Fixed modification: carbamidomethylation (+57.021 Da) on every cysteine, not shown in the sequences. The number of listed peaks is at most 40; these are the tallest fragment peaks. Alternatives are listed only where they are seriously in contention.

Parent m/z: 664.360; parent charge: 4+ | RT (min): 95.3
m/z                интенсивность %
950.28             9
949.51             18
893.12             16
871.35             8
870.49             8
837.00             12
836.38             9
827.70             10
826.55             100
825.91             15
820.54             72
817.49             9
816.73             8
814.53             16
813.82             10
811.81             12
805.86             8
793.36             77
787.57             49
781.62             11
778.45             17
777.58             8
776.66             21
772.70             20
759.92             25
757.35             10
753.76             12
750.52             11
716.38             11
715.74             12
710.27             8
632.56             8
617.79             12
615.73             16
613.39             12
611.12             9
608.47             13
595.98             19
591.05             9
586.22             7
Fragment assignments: y6 (757.35) | b7 (787.57) | b16^2+ (893.12) | b17^2+ (949.51) | b21^3+ (793.36) | b22^3+ or y14^2+ (826.55) | y7 or y15^2+ (870.49)
Peptide: [Acetyl]-SAKSENKQSVKALEELLKHLTVC (confidence 90%)
Modifications: acetylation on the N-terminus
Chemical formula: C114H196N32O38S
Matched intensity: 38%
Bond coverage: 4 of 22
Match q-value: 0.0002

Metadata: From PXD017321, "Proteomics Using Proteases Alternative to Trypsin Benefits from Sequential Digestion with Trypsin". The sample originates from Schizosaccharomyces pombe OY26. The fragmentation method was CID, and the measurements were made on LTQ Orbitrap Elite. MS2 resolution: low (0.5 m/z tolerance).